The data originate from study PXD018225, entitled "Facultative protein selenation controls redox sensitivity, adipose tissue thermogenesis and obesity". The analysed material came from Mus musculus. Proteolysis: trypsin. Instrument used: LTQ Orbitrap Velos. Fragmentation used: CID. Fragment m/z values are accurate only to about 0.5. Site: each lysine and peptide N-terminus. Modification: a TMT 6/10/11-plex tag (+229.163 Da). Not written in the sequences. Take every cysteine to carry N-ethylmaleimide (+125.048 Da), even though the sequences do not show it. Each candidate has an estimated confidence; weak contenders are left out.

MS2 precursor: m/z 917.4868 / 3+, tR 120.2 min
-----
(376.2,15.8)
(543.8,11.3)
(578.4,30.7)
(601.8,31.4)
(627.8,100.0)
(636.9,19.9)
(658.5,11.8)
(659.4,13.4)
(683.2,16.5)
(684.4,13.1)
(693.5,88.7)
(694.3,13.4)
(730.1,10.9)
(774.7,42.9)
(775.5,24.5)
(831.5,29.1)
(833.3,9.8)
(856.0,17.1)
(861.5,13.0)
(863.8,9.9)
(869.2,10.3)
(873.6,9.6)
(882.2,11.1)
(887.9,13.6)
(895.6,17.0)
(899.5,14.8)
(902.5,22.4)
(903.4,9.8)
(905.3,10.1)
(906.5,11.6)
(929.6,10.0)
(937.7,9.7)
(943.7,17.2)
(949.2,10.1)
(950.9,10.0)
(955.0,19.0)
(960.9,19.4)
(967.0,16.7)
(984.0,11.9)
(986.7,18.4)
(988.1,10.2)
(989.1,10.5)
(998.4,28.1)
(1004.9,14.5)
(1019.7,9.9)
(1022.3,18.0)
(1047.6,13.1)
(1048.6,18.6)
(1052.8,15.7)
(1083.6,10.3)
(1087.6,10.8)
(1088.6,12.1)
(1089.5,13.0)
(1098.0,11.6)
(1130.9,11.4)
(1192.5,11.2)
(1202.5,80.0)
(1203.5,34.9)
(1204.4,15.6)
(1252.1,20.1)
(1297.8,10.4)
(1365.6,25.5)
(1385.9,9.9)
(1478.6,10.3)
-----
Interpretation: SINSVDGLASVLYPGCDTLDK
Confidence: 90%
Elemental formula: C115[13C]8H198N26[15N]2O40S | Precursor mass error: +4.9 ppm | Intensity explained: 51% | Cleavages seen: 8 of 20 | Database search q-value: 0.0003 | Protein: Fatty acid CoA ligase Acsl3 (Acsl3, Q9CZW4) | Protein positions: 70-90 | Taxon: Mus musculus | Order taken from the database: S1-G7, L8-A9, S10-V11, P14-G15, C16-L19
Explained peaks:
376.2: y_1
1048.6: y_6
1202.5: y_8
601.8: y_8 2+
1365.6: y_9
683.2: y_9 2+
1478.6: y_10
833.3: y_12 2+
902.5: b_7
636.9: b_11 2+
1385.9: b_12
693.5: b_12 2+
774.7: b_13 2+
1130.9: b_19 2+
1088.6: y_7-NH3
998.4: b_8-NH3
578.4: b_10-H2O 2+
627.8: b_11-H2O 2+
903.4: b_7 isotope
1203.5: y_8 isotope